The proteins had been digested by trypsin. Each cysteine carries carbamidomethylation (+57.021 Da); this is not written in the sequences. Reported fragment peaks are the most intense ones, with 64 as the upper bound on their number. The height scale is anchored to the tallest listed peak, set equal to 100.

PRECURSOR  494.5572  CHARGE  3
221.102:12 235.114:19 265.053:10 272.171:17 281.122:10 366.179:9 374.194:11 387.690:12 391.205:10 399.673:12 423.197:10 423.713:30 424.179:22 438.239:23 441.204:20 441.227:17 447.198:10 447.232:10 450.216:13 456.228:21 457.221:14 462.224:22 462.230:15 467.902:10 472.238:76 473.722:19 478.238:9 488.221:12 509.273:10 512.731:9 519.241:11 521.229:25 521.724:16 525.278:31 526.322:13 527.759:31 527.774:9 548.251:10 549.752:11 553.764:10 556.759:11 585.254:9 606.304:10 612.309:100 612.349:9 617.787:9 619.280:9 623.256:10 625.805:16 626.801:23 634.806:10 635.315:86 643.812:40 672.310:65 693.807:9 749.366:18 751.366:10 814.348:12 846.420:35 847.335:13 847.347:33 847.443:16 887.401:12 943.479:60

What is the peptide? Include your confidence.
PQSQPPHSSPS[Phospho]PR
Assignment confidence: 95%
Also possible: PQSQPPHSS[Phospho]PSPR (prob. 5%)

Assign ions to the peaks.
272.17 (y2); 623.26 (y5); 847.35 (y7); 424.18 (y7(2+)); 521.23 (y9(2+)); 585.25 (y10(2+)); 441.20 (b4); 635.32 (b6); 473.72 (b9(2+)); 438.24 (y4-H3PO4); 525.28 (y5-H3PO4); 612.31 (y6-H3PO4); 749.37 (y7-H3PO4); 846.42 (y8-H3PO4); 423.71 (y8-H3PO4(2+)); 943.48 (y9-H3PO4); 472.24 (y9-H3PO4(2+)); 643.81 (y12-H3PO4(2+)); 423.20 (b4-H2O); 556.76 (b11-H3PO4(2+))